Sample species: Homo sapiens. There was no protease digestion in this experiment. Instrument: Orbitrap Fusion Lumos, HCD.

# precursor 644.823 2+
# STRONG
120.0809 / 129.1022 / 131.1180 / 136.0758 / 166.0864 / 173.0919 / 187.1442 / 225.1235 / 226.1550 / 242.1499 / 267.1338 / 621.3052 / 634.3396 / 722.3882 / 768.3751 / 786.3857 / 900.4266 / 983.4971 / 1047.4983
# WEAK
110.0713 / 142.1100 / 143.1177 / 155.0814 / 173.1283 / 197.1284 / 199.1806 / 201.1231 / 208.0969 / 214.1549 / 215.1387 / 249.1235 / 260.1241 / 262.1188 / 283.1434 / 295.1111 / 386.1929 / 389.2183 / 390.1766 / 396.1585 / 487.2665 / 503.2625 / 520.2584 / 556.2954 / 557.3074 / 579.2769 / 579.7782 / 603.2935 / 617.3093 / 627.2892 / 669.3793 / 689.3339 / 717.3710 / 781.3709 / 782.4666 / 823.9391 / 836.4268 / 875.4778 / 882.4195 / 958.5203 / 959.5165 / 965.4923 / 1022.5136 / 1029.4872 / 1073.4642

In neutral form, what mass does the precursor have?
1287.631 Da, from (m/z − 1.00728) × 2.

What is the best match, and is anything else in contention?
* LQFNPKFM[Oxidation]TF, high

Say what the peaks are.
mz,ion
120.0809,imm. F
166.0864,y1+
214.1549,a2+
225.1235,b2-NH3+
226.1550,int. PK
242.1499,b2+
249.1235,y2-H2O+
262.1188,int. FN
267.1338,y2+
295.1111,int. FM[Oxidation]
389.2183,b3+
390.1766,int. QFN
396.1585,y3-H2O+
487.2665,int. FNPK
503.2625,b4+
520.2584,int. PKFM[Oxidation]
579.2769,y9-H2O++
579.7782,y9-H2O++ isotope
621.3052,int. PKFM[Oxidation]T
689.3339,y5+
722.3882,y6-CH4SO+
768.3751,y6-H2O+
786.3857,y6+
836.4268,y7-CH4SO+
875.4778,b7+
882.4195,y7-H2O+
900.4266,y7+
958.5203,b8-CH4SO+
959.5165,b8-CH4SO+ isotope
983.4971,y8-CH4SO+
1022.5136,b8+
1029.4872,y8-H2O+
1047.4983,y8+